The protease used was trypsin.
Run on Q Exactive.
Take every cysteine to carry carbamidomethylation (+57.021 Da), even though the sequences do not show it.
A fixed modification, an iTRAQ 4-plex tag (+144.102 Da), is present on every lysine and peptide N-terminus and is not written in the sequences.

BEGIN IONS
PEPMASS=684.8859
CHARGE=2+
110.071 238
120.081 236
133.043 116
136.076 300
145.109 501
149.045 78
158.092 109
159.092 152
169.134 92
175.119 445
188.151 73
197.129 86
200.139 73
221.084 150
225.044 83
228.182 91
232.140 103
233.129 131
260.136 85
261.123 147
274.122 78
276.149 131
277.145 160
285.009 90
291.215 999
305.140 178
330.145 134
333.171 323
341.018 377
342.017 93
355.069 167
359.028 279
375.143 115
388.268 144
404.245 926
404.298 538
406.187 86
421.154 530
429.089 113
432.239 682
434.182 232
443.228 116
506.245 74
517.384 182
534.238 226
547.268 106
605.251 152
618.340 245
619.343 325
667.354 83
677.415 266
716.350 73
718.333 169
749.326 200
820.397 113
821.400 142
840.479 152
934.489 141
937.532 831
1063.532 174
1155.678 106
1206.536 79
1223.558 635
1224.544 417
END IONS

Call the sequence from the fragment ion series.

Converting the precursor at m/z 684.8859 (2+) to neutral mass gives 1367.757 Da.

y ladder from the C-terminus, baseline water + proton = 19.018:
y1 291.215: +272.197 = K(+144.10)
y2 404.298: +113.083 = L/I
y3 517.384: +113.086 = L/I
y4 677.415: +160.031 = C(+57.02)
y5 840.479: +163.064 = Y
y6 937.532: +97.053 = P
From: last y ion; to: whole peptide (MH+); difference: 431.23 = perhaps M + R, or T + W, after taking off the terminal +144.10 (order unknown)

b ions read from the N-terminal end; the starting point is a proton (1.007):
b1 276.149: +275.142 = M with the terminal +144.10
b2 333.171: +57.022 = G
b3 432.239: +99.068 = V

With a calculated mass of 1367.755 Da, MGVPYCIIK is the matched peptide. Caveat: nothing in these steps tells L from I.

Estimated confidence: firm
Peak annotations:
291.215,y1
404.298,y2
517.384,y3
677.415,y4
840.479,y5
937.532,y6
276.149,b1
333.171,b2
432.239,b3
404.245,a3
421.154,int. PYC
534.238,int. PYCI
133.043,C(cam) immonium
136.076,Y immonium
145.109,intact tag